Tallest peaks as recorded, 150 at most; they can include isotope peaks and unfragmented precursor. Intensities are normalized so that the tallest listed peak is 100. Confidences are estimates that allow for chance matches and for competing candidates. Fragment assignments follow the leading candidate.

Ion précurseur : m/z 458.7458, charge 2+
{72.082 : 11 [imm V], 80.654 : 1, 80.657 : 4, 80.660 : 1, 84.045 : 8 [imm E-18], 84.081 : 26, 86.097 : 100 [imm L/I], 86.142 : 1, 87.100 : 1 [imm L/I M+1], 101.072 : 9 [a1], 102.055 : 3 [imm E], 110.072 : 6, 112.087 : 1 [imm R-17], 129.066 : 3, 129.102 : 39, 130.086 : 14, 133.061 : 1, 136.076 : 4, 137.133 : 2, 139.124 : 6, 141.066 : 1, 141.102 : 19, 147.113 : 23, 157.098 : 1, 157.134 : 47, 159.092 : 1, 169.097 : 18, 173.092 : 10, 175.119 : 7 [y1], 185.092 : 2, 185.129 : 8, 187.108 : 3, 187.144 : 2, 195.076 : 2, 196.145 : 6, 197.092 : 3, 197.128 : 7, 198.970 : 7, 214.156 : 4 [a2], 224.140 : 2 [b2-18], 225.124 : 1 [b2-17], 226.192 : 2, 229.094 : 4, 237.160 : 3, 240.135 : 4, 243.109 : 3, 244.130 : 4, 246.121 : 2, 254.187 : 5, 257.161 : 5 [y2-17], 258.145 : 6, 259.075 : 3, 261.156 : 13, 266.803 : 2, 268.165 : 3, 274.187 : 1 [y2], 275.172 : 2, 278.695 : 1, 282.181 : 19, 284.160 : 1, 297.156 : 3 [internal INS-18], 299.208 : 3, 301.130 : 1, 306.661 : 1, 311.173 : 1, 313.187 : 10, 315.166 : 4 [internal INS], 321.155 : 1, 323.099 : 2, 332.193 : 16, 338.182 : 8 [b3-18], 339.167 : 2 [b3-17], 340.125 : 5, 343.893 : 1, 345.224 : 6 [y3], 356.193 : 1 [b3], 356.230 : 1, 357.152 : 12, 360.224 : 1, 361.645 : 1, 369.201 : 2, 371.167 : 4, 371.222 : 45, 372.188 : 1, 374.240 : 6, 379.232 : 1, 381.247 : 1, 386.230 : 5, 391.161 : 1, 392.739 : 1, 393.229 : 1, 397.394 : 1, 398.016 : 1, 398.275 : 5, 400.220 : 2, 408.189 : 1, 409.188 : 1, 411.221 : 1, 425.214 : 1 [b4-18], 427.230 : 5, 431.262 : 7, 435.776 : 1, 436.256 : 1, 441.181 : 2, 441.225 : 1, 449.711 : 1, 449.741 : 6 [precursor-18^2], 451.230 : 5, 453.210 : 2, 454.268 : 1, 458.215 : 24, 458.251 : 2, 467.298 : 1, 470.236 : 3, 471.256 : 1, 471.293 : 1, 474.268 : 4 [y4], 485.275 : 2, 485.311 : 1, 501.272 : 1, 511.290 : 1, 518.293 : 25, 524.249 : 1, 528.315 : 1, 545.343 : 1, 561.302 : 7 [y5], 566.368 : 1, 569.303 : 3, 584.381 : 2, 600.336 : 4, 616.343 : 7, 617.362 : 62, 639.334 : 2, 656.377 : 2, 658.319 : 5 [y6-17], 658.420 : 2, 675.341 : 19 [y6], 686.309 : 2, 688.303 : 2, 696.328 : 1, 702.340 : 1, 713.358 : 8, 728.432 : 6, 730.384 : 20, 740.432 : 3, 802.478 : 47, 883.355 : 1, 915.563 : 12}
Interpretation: QINSEAVR - 99%
Molecular formula: C37H65N13O14 | Monoisotopic mass: 915.4774 Da | Matched intensity: 23% | Bond coverage: 6 of 7 | Neutral mass: 915.477 Da | Order taken from the database: Q1-I2

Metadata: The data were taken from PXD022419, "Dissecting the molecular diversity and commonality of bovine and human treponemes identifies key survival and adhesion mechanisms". The sample: organism: Treponema phagedenis; material: cell pellet. For digestion, trypsin was used. Note that the instrument was Q Exactive.